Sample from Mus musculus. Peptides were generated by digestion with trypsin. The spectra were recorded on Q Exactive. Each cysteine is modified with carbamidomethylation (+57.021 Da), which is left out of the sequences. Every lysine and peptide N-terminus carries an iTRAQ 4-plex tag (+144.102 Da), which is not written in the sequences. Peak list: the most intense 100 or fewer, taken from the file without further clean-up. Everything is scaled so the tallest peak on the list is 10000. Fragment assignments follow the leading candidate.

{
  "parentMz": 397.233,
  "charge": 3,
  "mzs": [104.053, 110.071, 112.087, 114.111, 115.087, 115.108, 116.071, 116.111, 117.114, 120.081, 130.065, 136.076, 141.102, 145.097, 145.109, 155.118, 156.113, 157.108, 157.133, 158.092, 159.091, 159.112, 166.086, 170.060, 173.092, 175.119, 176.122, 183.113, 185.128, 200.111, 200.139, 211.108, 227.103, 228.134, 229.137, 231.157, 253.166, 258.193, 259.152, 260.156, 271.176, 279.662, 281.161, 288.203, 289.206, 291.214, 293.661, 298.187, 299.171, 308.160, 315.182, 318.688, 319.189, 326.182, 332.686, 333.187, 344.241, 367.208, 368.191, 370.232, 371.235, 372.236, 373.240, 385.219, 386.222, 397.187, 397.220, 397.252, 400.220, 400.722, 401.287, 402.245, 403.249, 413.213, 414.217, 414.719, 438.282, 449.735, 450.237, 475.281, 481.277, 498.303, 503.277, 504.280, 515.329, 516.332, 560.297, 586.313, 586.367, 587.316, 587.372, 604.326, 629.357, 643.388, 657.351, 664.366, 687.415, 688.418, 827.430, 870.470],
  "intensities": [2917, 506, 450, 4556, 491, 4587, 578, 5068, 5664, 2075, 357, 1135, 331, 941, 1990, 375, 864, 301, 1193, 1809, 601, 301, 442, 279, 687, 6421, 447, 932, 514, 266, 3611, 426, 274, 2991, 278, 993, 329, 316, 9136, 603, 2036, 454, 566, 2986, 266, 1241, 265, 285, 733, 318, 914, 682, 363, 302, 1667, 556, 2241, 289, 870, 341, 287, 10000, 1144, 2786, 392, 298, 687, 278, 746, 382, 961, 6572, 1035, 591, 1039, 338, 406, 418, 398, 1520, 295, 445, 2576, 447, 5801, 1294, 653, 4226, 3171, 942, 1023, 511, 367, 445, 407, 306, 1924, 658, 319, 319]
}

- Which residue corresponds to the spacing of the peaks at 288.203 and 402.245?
  The peaks are 114.042 apart, matching asparagine (N) with residue mass 114.043.

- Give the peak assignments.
  175.12: y1 +R
288.20: y2 +I
402.25: y3 +N
515.33: y4 +L
586.37: y5 +A
687.42: y6 +T
259.15: b1 +N
372.24: b2 +L
503.28: b3 +M
604.33: b4 +T
157.11: y1-H2O
158.09: y1-NH3
271.18: y2-NH3
385.22: y3-NH3
498.30: y4-NH3
586.31: b4-H2O
657.35: b5-H2O
231.16: a1
344.24: a2
475.28: a3
145.10: int TA-CO
157.13: int AL-CO
173.09: int TA
185.13: int AL
200.14: int LN-CO
228.13: int LN
299.17: int ALN
400.22: int TALN
104.05: Imm-M
112.09: Imm-R-NH3
145.11: cleaved tag
114.11: reporter
115.11: reporter
116.11: reporter
117.11: reporter
176.12: y1 iso1
229.14: int LN iso1
260.16: b1 iso1
289.21: y2 iso1
373.24: b2 iso1
386.22: y3-NH3 iso1
403.25: y3 iso1
504.28: b3 iso1
516.33: y4 iso1
587.32: b4-H2O iso1
587.37: y5 iso1
688.42: y6 iso1

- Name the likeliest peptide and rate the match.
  {"NLMTALNIR": "99%"}